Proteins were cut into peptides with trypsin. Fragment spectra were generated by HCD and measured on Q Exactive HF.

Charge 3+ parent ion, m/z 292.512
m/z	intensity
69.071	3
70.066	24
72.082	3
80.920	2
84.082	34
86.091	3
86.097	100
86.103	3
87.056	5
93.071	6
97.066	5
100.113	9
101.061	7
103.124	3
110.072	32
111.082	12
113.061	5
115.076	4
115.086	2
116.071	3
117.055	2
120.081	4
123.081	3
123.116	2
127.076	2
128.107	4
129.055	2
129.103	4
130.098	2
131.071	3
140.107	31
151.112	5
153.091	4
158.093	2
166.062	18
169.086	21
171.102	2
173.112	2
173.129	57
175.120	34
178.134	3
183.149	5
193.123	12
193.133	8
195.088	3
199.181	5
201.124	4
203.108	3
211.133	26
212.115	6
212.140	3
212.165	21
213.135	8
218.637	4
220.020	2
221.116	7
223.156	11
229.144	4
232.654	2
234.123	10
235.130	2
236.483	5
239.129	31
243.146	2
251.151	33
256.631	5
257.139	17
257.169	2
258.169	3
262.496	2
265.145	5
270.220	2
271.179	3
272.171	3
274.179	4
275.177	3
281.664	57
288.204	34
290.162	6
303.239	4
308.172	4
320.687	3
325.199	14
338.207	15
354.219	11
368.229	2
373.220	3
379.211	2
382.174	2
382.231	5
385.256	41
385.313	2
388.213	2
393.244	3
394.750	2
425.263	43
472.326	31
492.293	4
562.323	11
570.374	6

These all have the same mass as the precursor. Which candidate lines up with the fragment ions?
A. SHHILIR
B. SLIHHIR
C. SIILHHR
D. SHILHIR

Answer: B
Match counts for b and y ions: 3 for A, 9 for B, 6 for C and 5 for D.

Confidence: 99%
Ions assigned:
imm L/I	86.097
y4²⁺	281.664
a2	173.129
y3	425.263
y1	175.120
y2	288.204
imm H	110.072
y5²⁺	338.207
y4	562.323
y3²⁺	213.135
b2	201.124
y2-NH3	271.179
y1-NH3	158.093
y6²⁺	394.750
int(IHH)	388.213